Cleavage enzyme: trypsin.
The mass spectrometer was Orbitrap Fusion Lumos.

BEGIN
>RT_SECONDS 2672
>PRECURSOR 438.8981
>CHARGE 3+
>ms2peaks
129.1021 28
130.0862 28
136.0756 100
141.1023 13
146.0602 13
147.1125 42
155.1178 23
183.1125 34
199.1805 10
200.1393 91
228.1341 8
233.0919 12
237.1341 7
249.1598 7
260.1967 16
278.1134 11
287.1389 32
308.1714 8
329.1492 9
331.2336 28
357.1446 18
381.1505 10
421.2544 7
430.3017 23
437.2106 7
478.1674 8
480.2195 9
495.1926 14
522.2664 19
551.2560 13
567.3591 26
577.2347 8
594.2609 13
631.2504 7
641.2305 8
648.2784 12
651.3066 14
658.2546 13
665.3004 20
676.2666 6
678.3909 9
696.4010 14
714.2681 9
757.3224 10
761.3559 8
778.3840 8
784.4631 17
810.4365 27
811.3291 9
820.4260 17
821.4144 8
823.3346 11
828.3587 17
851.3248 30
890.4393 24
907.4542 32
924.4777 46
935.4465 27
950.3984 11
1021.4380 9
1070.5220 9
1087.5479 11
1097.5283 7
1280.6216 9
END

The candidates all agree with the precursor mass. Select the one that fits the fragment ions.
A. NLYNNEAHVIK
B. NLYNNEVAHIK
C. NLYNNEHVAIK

Final answer: C, NLYNNEHVAIK.

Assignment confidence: very high
Peaks accounted for: 136.0756 = immonium Y | 200.1393 = a2 | 924.4777 = y8 | 147.1125 = y1 | 907.4542 = y8-NH3 | 129.1021 = y1-H2O | 130.0862 = y1-NH3 | 331.2336 = y3 | 810.4365 = y7 | 567.3591 = y5 | 430.3017 = y4 | 260.1967 = y2 | 696.4010 = y6 | 495.1926 = NNEH internal | 278.1134 = YN internal | 1087.5479 = y9 | 381.1505 = NEH internal | 678.3909 = y6-H2O | 1070.5220 = y9-NH3 | 480.2195 = NEHV internal | 308.1714 = HVA internal | 228.1341 = b2 | 421.2544 = HVAI internal | 237.1341 = HV internal | 437.2106 = EHVA internal